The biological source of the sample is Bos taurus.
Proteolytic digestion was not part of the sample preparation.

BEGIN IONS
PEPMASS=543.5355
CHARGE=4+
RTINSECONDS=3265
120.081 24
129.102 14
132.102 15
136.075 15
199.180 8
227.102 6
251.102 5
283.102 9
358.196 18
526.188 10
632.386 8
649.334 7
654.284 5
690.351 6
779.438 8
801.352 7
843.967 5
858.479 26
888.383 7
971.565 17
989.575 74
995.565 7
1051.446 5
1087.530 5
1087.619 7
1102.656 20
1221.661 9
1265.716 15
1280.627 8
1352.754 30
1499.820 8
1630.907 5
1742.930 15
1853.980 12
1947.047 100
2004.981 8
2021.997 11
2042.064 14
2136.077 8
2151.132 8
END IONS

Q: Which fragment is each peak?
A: 132.10: y1 +L, 358.20: y3 +PE, 779.44: y7, 989.58: y9 +PI, 1102.66: y10 +L, 1265.72: y11 +Y, 1352.75: y12 +S, 1499.82: y13 +F, 1742.93: y15 +DK, 2042.06: y18 +GNQ, 971.57: y9-H2O, 1853.98: y16-NH3, 283.10: b3-H2O, 526.19: b5-H2O, 654.28: b6-H2O, 801.35: b7-H2O, 888.38: b8-H2O, 1051.45: b9-H2O, 2022.00: b18-H2O, 227.10: internal PE, 251.10: internal SY, 632.39: internal PIHKGV, 120.08: imm F, 136.08: imm Y

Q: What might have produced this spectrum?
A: EGNQDKFSYLPIHKGVPEL (secure, 99%)

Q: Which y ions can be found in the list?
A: y1, y3, y7, y9, y10, y11, y12, y13, y15 and y18.

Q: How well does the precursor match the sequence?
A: The m/z should be 543.5337 in theory, so the error is +3.2 ppm.

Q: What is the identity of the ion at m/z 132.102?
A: Ion: y1. m/z: 132.102. Corresponds to the last residue (L), charge 1+.

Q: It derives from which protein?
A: Integrin alpha-6 (ITGA6, E1BFQ6), residues 685 to 703.